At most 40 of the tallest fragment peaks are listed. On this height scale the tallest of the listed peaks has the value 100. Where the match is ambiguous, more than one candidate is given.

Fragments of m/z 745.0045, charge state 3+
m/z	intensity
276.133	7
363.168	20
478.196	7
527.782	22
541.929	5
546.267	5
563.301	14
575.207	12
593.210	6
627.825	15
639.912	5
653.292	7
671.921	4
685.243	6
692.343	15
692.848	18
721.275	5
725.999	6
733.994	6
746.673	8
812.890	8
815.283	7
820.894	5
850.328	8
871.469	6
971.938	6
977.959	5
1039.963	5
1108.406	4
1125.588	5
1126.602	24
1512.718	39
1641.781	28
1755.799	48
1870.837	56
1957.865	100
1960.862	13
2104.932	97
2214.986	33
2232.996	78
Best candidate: GAFSDDQEEEAPSRPAGPHVH
ID confidence: 99%
PTMs: none
Elemental formula: C94H137N29O35
Precursor error: +3.8 ppm
Explained intensity: 79%
Cleavages seen: 11 of 20
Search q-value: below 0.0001
Source protein: Uncharacterized protein (CCNA_02774, A0A0H3C9Y6)
Position in protein: 132-152
Species: Caulobacter vibrioides
Measured neutral mass: 2231.992 Da
Peak identities:
276.133  b3
363.168  b4
478.196  b5
527.782  y10++
563.301  y11++
575.207  b6-H2O
593.210  b6
627.825  y12++
653.292  y18+++
692.343  y13++
692.848  y13++ M+1
721.275  b7
725.999  y20+++
820.894  y15++
850.328  b8
1108.406  b10
1125.588  y11
1512.718  y14
1755.799  y16
1870.837  y17
1957.865  y18
1960.862  b19-H2O
2104.932  y19
2232.996  prec

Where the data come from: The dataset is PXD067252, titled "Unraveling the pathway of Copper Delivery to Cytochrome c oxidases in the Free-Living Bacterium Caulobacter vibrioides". Origin (species): Caulobacter vibrioides NA1000. Conditions of this sample: strain: NA1000; material: whole cells. Proteins were digested with trypsin. Data were collected on timsTOF Pro.